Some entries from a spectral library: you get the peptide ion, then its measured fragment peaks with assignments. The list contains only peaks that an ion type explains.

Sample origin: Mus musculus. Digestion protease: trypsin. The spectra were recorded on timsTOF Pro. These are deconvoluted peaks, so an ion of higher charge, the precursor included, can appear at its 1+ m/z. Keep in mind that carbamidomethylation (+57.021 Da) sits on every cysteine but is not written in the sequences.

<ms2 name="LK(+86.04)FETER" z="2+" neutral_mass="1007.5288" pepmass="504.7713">
<mass>328.227 405.208 448.232 475.289 495.769 534.252 604.337 681.319 895.452 1008.534</mass>
<relInt>6 3 3 3 3 12 2 100 14 97</relInt>
<ann>"b2" "y3" "y6^2" "b3" "precursor-H2O^2" "y4" "b4" "y5" "y6" "precursor"</ann>
</ms2>
Confidence in the match: 90%